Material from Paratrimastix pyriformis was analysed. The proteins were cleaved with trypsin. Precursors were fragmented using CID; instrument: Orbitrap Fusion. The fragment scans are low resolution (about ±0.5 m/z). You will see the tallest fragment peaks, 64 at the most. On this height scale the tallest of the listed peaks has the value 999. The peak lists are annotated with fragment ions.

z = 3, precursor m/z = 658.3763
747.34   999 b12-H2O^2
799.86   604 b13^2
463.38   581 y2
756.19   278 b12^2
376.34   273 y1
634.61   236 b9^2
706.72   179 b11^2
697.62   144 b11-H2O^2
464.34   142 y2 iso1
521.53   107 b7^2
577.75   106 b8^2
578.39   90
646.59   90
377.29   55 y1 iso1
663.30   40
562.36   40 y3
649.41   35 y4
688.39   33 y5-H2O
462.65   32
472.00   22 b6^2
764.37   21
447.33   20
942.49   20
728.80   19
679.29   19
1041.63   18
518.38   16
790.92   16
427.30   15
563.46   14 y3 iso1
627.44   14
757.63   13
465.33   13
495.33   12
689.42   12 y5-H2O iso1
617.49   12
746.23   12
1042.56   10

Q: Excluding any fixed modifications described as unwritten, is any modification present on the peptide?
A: Yes - a TMT 6/10/11-plex tag on the N-terminus and a TMT 6/10/11-plex tag on K14.

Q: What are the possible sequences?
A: (tmt)-NPADWEVLLGSVSK(tmt)
Reliability: high, 99%

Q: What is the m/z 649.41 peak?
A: Assignment for m/z 649.41: y4, i.e. the last 4 residues (SVSK), charge 1+.

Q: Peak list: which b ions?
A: b6, b7, b8, b9, b11, b12 and b13.